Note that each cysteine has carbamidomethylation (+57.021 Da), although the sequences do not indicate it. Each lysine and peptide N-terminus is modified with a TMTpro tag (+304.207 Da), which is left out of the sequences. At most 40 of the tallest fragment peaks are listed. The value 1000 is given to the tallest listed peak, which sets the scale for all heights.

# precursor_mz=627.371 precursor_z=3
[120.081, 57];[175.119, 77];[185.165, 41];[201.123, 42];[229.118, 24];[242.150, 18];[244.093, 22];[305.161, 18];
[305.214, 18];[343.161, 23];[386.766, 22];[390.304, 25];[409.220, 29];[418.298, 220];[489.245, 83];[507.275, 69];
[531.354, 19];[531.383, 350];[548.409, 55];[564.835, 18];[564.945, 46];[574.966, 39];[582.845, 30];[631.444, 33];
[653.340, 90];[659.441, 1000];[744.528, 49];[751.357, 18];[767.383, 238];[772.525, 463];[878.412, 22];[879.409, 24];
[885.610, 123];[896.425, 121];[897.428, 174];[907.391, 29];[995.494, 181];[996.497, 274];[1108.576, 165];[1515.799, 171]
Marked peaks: y(1) +R 175.119, y(3) +SF 409.220, y(5) +FP 653.340, y(6) +N 767.383, y(7) +E 896.425, y(8) +V 995.494, y(9) +I 1108.576, b(1) +L 418.298, b(2) +L 531.383, b(3) +Q 659.441, b(4) +I 772.525, b(5) +I 885.610, y(2)-NH3 305.161, y(4)-NH3 489.245, y(7)-H2O 878.412, a(1) 390.304, a(3) 631.444, a(4) 744.528, internal-VE-CO 201.123, internal-VE 229.118, internal-LQ 242.150, internal-EN 244.093, internal-VEN 343.161, immonium F 120.081, tag ion 305.214, y(7)-H2O M+1 879.409
Plausible peptides:
1. LLQIIVENFPSFR	secure, 99%
Theoretical neutral mass: 1879.0892 Da | Intensity explained: 78% | Backbone bonds with an ion: 10 of 12 | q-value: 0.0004 | From protein: Queuosine 5'-phosphate N-glycosylase/hydrolase (CUNH9orf64, A0A9F2WFL8) | Location: 181-193 | Organism: Python bivittatus | Neutral mass: 1879.091 Da | Order taken from the database: F9-P10, S11-F12

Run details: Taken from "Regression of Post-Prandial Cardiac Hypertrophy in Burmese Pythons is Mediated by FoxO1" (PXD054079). Sampled organism(s): Python bivittatus. Sample conditions: material: heart ventricle tissue; mixed: pooled feeding timepoints (TMT multiplex). Digest: trypsin. The instrument was Q Exactive HF-X. Peaks come from MaxQuant's processed lists, in which most multiply charged fragments are given as 1+.